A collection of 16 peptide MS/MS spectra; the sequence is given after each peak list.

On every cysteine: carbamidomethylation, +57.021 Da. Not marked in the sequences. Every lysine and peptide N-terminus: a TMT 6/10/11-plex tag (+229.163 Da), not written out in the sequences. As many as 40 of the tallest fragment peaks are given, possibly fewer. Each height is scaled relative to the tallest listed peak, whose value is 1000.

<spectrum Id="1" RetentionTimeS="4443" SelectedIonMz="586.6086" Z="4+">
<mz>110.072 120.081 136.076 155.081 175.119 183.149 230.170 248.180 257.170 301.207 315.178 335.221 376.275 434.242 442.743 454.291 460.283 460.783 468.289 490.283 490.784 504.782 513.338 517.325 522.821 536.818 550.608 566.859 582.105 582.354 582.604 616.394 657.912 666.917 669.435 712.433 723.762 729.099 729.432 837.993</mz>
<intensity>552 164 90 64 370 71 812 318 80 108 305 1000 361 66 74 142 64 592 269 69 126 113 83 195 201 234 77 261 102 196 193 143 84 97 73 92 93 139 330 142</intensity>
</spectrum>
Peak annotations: y1 = 175.119 | y3 = 669.435 | y3++ = 335.221 | y10++ = 712.433 | b1 = 301.207 | b4++ = 460.783 | b5++ = 517.325 | b6++ = 566.859 | b7++ = 616.394 | b8++ = 666.917 | b11++ = 837.993 | b8-H2O++ = 657.912 | p-H2O++++ = 582.105 | p-NH3++++ = 582.354 | H immonium = 110.072 | F immonium = 120.081 | tag ion = 230.170 | p-NH3++++ 13C = 582.604
Best hit: AFKDIVVTINDHKR
Probability correct: 0.99
Alternative assignments: none
Molecular formula: C98[13C]12H182N25[15N]3O27; Calculated mass: 2342.4043 Da; Mass error: +0.4 ppm; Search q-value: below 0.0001

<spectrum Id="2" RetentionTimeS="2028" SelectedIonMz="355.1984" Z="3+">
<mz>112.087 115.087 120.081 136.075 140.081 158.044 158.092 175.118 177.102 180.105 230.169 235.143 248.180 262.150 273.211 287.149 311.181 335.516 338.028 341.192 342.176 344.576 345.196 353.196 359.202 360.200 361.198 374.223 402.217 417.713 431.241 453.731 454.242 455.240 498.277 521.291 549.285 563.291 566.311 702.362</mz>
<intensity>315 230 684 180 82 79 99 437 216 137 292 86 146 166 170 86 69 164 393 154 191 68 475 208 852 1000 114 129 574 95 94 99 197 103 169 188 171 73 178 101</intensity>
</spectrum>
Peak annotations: y1 = 175.118 | y2 = 262.150 | y3 = 359.202 | y3++ = 180.105 | y6++ = 360.200 | b1 = 345.196 | b2 = 402.217 | b3 = 549.285 | b4++ = 353.196 | y1-NH3 = 158.092 | y3-H2O = 341.192 | y3-NH3 = 342.176 | y4-NH3 = 498.277 | y6-NH3 = 702.362 | a2 = 374.223 | a3 = 521.291 | internal-GFR = 361.198 | R-NH3 immonium = 112.087 | F immonium = 120.081 | tag ion = 230.169
Best hit: DGFRPSR
Probability correct: 0.99
Alternative assignments: none
Molecular formula: C43[13C]4H75N14[15N]O13; Calculated mass: 1062.5773 Da; Mass error: -3.7 ppm; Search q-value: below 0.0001; Protein's organism: Mus musculus

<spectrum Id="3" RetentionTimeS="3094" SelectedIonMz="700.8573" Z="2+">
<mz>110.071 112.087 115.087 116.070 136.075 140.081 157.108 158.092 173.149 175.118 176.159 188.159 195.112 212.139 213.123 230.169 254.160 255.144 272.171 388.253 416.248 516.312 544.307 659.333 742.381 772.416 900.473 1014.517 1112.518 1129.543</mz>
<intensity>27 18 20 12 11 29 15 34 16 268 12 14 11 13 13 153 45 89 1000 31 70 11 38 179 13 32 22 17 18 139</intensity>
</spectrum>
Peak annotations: y1 = 175.118 | y2 = 272.171 | y6 = 742.381 | b1 = 416.248 | b2 = 544.307 | b3 = 659.333 | b4 = 772.416 | b5 = 900.473 | b6 = 1014.517 | b7 = 1129.543 | y1-H2O = 157.108 | y1-NH3 = 158.092 | y2-H2O = 254.160 | y2-NH3 = 255.144 | b7-NH3 = 1112.518 | a1 = 388.253 | a2 = 516.312 | R-NH3 immonium = 112.087 | tag ion = 230.169
Best hit: WQDIQNDPR
Probability correct: 0.99
Alternative assignments: none
Molecular formula: C58[13C]4H94N17[15N]O19; Calculated mass: 1399.7047 Da; Mass error: -3.3 ppm; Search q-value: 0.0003

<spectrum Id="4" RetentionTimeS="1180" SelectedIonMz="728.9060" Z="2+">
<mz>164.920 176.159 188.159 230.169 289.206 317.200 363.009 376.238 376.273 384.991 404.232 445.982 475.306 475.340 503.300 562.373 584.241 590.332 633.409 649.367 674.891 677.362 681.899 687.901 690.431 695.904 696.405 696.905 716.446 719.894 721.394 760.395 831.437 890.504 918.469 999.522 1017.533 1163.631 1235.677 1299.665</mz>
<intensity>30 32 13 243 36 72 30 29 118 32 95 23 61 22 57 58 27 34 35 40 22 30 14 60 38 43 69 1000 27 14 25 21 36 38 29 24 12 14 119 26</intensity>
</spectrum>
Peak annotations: y1 = 376.273 | y2 = 475.340 | y3 = 562.373 | y4 = 633.409 | b1 = 317.200 | b2 = 404.232 | b3 = 503.300 | b4 = 590.332 | b5 = 677.362 | y5-CH4SO = 716.446 | y7-CH4SO = 890.504 | b6-CH4SO = 760.395 | b7-CH4SO = 831.437 | b8-CH4SO = 918.469 | b9-CH4SO = 1017.533 | a1 = 289.206 | a2 = 376.238 | a3 = 475.306 | a5 = 649.367 | p-CH4SO++ = 696.905 | p-H2O++ = 719.894 | tag ion = 230.169
Best hit: SSVSSM[+15.9949]ASVK
Probability correct: 0.99
Alternative assignments: none
Molecular formula: C55[13C]8H111N13[15N]2O21S; Calculated mass: 1455.8009 Da; Mass error: -2.4 ppm; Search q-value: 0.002; Protein's organism: Mus musculus

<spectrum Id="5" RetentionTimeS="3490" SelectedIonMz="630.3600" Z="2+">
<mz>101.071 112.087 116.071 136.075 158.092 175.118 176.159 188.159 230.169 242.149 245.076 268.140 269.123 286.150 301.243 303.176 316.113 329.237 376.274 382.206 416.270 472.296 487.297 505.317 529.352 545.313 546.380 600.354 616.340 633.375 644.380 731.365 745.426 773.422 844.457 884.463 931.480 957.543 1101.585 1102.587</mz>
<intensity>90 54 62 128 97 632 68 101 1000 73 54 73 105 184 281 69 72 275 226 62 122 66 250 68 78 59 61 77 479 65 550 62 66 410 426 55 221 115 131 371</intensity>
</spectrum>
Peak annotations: y1 = 175.118 | y2 = 303.176 | y4 = 487.297 | y5 = 616.340 | y6 = 731.365 | y8 = 931.480 | b1 = 329.237 | b2 = 416.270 | b3 = 529.352 | b4 = 644.380 | b5 = 773.422 | b6 = 844.457 | b7 = 957.543 | y1-NH3 = 158.092 | y2-NH3 = 286.150 | a1 = 301.243 | a5 = 745.426 | internal-LQ = 242.149 | internal-DE = 245.076 | internal-DEA = 316.113 | Q immonium = 101.071 | R-NH3 immonium = 112.087 | tag ion = 230.169
Best hit: VSLDEALQR
Probability correct: 0.99
Alternative assignments: none
Molecular formula: C51[13C]4H95N14[15N]O18; Calculated mass: 1258.7084 Da; Mass error: -2.3 ppm; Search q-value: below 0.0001; Protein's organism: Mus musculus

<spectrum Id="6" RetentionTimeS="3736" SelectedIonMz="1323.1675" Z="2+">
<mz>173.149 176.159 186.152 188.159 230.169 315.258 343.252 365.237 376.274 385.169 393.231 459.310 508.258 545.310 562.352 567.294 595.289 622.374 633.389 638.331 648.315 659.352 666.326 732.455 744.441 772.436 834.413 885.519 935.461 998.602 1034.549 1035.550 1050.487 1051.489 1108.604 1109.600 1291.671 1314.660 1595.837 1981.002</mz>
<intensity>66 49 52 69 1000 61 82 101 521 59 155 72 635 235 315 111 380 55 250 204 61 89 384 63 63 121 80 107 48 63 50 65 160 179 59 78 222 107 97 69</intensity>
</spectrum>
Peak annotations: y1 = 376.274 | b1 = 343.252 | b3 = 545.310 | b5 = 659.352 | b6 = 772.436 | b7 = 885.519 | b8 = 998.602 | y2-CH4SO = 459.310 | y3-CH4SO = 622.374 | a1 = 315.258 | a6 = 744.441 | p-NH3++ = 1314.660 | tag ion = 230.169
Best hit: LSDGGLLLSYDGSSYTTYM[+15.9949]K
Probability correct: 0.90
Alternative assignments: none
Molecular formula: C112[13C]8H187N23[15N]2O39S; Calculated mass: 2644.3348 Da; Mass error: -5.4 ppm; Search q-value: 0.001; Protein's organism: Mus musculus

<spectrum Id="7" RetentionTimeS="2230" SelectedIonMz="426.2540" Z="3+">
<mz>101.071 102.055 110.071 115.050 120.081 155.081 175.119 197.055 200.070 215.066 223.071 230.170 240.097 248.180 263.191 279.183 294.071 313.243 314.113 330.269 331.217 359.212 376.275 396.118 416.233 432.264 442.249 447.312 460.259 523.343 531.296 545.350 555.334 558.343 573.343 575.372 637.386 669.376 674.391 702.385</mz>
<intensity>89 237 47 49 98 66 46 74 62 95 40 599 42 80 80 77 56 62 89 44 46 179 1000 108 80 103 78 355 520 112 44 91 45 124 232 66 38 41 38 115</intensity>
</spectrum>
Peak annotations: y1 = 376.275 | y2 = 447.312 | y3 = 575.372 | b1 = 359.212 | b2 = 460.259 | b3 = 573.343 | b4 = 702.385 | y3-NH3 = 558.343 | b2-H2O = 442.249 | b3-H2O = 555.334 | a1 = 331.217 | a2 = 432.264 | a3 = 545.350 | a4 = 674.391 | Q immonium = 101.071 | E immonium = 102.055 | tag ion = 230.170
Best hit: ETLEQAK
Probability correct: 0.99
Alternative assignments: none
Molecular formula: C50[13C]8H99N11[15N]2O18; Calculated mass: 1275.7440 Da; Mass error: -3.0 ppm; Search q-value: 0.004; Protein's organism: Mus musculus

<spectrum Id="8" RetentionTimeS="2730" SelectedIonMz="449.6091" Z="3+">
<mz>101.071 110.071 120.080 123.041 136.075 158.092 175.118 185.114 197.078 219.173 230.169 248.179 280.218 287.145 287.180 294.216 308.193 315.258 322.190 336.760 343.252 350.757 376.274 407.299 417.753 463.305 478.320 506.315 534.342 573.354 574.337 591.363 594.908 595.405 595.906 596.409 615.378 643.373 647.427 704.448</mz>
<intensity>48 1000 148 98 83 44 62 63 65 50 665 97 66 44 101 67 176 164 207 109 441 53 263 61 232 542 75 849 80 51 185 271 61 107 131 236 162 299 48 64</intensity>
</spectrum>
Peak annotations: y1 = 376.274 | y2 = 463.305 | y3 = 591.363 | y4 = 704.448 | b1 = 343.252 | b2 = 506.315 | b3 = 643.373 | b3++ = 322.190 | y3-H2O = 573.354 | y3-NH3 = 574.337 | y3-H2O++ = 287.180 | a1 = 315.258 | a2 = 478.320 | a3 = 615.378 | Q immonium = 101.071 | H immonium = 110.071 | Y immonium = 136.075 | tag ion = 230.169
Best hit: IYHLQSK
Probability correct: 0.99
Alternative assignments: none
Molecular formula: C57[13C]8H105N13[15N]2O15; Calculated mass: 1345.8124 Da; Mass error: -5.1 ppm; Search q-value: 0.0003; Protein's organism: Mus musculus

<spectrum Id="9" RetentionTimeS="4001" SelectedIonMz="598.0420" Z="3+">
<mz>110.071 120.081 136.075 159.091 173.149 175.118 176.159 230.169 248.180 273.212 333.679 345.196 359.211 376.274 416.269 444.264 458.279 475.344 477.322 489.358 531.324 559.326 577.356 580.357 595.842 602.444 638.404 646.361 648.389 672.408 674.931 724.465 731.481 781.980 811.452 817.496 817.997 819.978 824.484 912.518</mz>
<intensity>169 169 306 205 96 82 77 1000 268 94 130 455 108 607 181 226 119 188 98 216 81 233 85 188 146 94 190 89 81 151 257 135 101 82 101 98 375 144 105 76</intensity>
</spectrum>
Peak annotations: y1 = 376.274 | y2 = 489.358 | y3 = 602.444 | y4 = 731.481 | y7++ = 674.931 | y8++ = 724.465 | b1 = 345.196 | b2 = 444.264 | b5++ = 531.324 | b6++ = 595.842 | a2 = 416.269 | Y immonium = 136.075 | tag ion = 230.169
Best hit: DVPYKELLK
Probability correct: 0.99
Alternative assignments: none
Molecular formula: C76[13C]12H145N14[15N]3O21; Calculated mass: 1791.1115 Da; Mass error: -4.1 ppm; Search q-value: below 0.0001; Protein's organism: Mus musculus

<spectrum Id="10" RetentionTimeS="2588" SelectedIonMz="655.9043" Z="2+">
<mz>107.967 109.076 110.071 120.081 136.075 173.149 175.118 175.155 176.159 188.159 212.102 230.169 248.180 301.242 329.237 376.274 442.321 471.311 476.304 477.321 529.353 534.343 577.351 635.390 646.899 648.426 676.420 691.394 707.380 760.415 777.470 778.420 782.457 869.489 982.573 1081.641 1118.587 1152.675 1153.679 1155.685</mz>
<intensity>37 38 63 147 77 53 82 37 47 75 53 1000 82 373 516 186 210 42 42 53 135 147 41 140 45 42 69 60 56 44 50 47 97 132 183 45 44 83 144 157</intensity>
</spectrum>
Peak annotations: y1 = 376.274 | y2 = 477.321 | y3 = 534.343 | y4 = 635.390 | y5 = 782.457 | y6 = 869.489 | y7 = 982.573 | b1 = 329.237 | b2 = 442.321 | b3 = 529.353 | b4 = 676.420 | b5 = 777.470 | a1 = 301.242 | a4 = 648.426 | p-H2O++ = 646.899 | F immonium = 120.081 | tag ion = 230.169
Best hit: VLSFTGTK
Probability correct: 0.99
Alternative assignments: none
Molecular formula: C55[13C]8H105N11[15N]2O16; Calculated mass: 1309.8011 Da; Mass error: -5.4 ppm; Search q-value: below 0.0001; Protein's organism: Mus musculus

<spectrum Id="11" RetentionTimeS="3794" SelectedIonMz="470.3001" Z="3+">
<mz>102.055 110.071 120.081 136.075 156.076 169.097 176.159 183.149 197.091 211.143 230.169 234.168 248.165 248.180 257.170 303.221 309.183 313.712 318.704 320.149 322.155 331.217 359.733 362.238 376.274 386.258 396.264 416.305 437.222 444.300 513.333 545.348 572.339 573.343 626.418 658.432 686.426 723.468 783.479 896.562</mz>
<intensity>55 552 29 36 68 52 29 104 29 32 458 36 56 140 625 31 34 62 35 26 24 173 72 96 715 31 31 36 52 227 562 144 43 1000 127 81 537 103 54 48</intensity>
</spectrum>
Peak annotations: y1 = 376.274 | y2 = 513.333 | y2++ = 257.170 | y3 = 626.418 | y3++ = 313.712 | y4 = 723.468 | y4++ = 362.238 | b1 = 331.217 | b2 = 444.300 | b3 = 573.343 | b4 = 686.426 | b5 = 783.479 | b6 = 896.562 | a1 = 303.221 | a2 = 416.305 | a3 = 545.348 | a4 = 658.432 | internal-LP-CO = 183.149 | internal-LP = 211.143 | E immonium = 102.055 | H immonium = 110.071 | tag ion = 230.169
Best hit: TLELPLHK
Probability correct: 0.99
Alternative assignments: none
Molecular formula: C60[13C]8H115N13[15N]2O16; Calculated mass: 1407.8855 Da; Mass error: -5.0 ppm; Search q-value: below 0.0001; Protein's organism: Mus musculus

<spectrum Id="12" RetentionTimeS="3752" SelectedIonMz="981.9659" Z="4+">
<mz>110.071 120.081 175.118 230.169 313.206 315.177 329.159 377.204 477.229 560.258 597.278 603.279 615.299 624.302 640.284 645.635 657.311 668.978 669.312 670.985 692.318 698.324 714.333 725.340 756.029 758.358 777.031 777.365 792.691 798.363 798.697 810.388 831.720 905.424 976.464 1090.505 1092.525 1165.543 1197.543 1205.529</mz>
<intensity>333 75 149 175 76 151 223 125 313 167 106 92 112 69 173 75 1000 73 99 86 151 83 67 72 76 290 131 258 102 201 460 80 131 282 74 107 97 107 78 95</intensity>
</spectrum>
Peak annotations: y1 = 175.118 | y4 = 560.258 | y5 = 657.311 | y5++ = 329.159 | y6 = 758.358 | y7 = 905.424 | y8 = 976.464 | y9 = 1090.505 | y10 = 1205.529 | b1 = 377.204 | b9++ = 624.302 | y5-NH3 = 640.284 | b8-H2O = 1092.525 | b9-H2O++ = 615.299 | b11-H2O++ = 725.340 | H immonium = 110.071 | F immonium = 120.081 | tag ion = 230.169
Best hit: M[+15.9949]SFASNLNHYGMTHVASVSDVLLDNAFTPPCQR
Probability correct: 0.90
Alternative assignments: none
Molecular formula: C167[13C]4H263N46[15N]O53S3; Calculated mass: 3923.8596 Da; Mass error: -6.4 ppm; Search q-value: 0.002; Protein's organism: Mus musculus

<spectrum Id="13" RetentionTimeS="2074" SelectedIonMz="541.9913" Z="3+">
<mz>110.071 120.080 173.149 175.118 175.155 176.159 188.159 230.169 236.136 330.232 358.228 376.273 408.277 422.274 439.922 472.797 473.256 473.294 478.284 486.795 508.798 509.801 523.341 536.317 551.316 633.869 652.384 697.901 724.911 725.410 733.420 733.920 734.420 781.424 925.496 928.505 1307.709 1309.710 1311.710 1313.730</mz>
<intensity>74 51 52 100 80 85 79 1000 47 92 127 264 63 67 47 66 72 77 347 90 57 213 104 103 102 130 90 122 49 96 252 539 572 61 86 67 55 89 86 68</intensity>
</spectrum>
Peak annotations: y1 = 376.273 | y2 = 523.341 | y3 = 652.384 | y4 = 781.424 | y6++ = 633.869 | b1 = 358.228 | b3++ = 422.274 | b4++ = 486.795 | b5++ = 551.316 | b4-NH3++ = 478.284 | a1 = 330.232 | p-NH3+++ = 536.317 | F immonium = 120.080 | tag ion = 230.169
Best hit: QKQEEFK
Probability correct: 0.99
Alternative assignments: none
Molecular formula: C65[13C]12H125N14[15N]3O20; Calculated mass: 1622.9600 Da; Mass error: -4.9 ppm; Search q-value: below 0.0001; Protein's organism: Mus musculus

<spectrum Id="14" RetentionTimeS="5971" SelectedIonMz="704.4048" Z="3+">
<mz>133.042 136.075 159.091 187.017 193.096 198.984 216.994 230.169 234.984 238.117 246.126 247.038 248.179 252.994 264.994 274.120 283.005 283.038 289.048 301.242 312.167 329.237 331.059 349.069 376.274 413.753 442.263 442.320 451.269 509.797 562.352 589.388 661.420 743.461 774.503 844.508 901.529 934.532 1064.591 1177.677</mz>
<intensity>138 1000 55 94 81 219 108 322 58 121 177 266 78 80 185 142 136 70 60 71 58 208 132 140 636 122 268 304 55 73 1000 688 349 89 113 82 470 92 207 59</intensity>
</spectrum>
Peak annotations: y1 = 376.274 | y2 = 562.352 | y3 = 661.420 | y4 = 774.503 | y5 = 934.532 | b1 = 329.237 | b2 = 442.320 | b3 = 589.388 | b5 = 743.461 | b6 = 844.508 | b7 = 901.529 | b8 = 1064.591 | b9 = 1177.677 | a1 = 301.242 | internal-LC-CO = 246.126 | internal-LC = 274.120 | C(cam) immonium = 133.042 | Y immonium = 136.075 | W immonium = 159.091 | tag ion = 230.169
Best hit: VIFPGTGYLCLVWK
Probability correct: 0.99
Alternative assignments: none
Molecular formula: C97[13C]8H161N19[15N]2O22S; Calculated mass: 2110.2055 Da; Mass error: -6.1 ppm; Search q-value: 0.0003; Protein's organism: Mus musculus

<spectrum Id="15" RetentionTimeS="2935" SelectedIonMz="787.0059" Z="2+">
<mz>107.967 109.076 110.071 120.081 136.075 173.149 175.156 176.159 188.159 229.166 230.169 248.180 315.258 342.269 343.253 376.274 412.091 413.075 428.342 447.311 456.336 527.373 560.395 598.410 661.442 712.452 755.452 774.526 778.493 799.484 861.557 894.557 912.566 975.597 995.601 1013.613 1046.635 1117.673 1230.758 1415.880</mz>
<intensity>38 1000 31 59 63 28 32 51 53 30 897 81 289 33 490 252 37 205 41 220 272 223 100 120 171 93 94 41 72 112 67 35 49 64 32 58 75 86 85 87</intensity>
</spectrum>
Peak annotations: y1 = 376.274 | y2 = 447.311 | y3 = 560.395 | y4 = 661.442 | y5 = 774.526 | y6 = 861.557 | y7 = 975.597 | y8 = 1046.635 | y9 = 1117.673 | y10 = 1230.758 | b1 = 343.253 | b2 = 456.336 | b3 = 527.373 | b4 = 598.410 | b5 = 712.452 | b6 = 799.484 | b7 = 912.566 | b8 = 1013.613 | b7-H2O = 894.557 | b8-H2O = 995.601 | a1 = 315.258 | a2 = 428.342 | p-NH3++ = 778.493 | tag ion = 230.169
Best hit: IIAANSITLAK
Probability correct: 0.99
Alternative assignments: none
Molecular formula: C66[13C]8H131N15[15N]2O19; Calculated mass: 1572.0016 Da; Mass error: -2.8 ppm; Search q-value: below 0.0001; Protein's organism: Mus musculus

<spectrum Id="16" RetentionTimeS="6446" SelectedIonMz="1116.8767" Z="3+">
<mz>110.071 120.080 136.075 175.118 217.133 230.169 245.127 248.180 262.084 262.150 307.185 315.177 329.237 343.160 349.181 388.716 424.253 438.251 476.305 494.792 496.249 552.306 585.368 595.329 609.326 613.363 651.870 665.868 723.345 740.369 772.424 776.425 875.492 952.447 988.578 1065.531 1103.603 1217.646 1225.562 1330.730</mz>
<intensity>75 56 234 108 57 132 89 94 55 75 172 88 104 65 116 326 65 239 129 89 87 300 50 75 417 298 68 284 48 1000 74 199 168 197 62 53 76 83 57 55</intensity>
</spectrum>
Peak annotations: y1 = 175.118 | y2 = 262.150 | y3 = 349.181 | y4 = 496.249 | y6 = 740.369 | y8 = 952.447 | y9 = 1065.531 | y10 = 1225.562 | b1 = 329.237 | b2 = 476.305 | b3 = 613.363 | b3++ = 307.185 | b4 = 776.425 | b4++ = 388.716 | b5 = 875.492 | b5++ = 438.251 | b6 = 988.578 | b6++ = 494.792 | b7 = 1103.603 | b7++ = 552.306 | b8 = 1217.646 | b8++ = 609.326 | b9 = 1330.730 | b9++ = 665.868 | b11++ = 772.424 | y6-NH3 = 723.345 | a3 = 585.368 | internal-PF-CO = 217.133 | internal-PF = 245.127 | internal-M[+15.9949]N = 262.084 | internal-LDN = 343.160 | H immonium = 110.071 | F immonium = 120.080 | Y immonium = 136.075 | tag ion = 230.169
Best hit: VFHYVLDNLVNVM[+15.9949]NGYCLPDPFFSSR
Probability correct: 0.99
Alternative assignments: none
Molecular formula: C151[13C]4H227N36[15N]O42S2; Calculated mass: 3347.6310 Da; Mass error: -6.8 ppm; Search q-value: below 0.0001; Protein's organism: Mus musculus

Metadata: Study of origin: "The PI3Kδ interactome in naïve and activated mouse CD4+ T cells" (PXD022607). The analysed material came from Mus musculus. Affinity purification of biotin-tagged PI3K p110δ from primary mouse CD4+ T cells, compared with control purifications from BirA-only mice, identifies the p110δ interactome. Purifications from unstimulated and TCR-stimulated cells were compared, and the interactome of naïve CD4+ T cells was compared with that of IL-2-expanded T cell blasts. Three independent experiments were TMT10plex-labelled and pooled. Sample conditions: material: CD4+ T cell blasts; extract: streptavidin affinity purification; mixed: p110δ-AviTag vs control pull-down, unstimulated vs TCR-stimulated. The digestion used trypsin. The instrument was Q Exactive Plus, and the fragmentation method was HCD.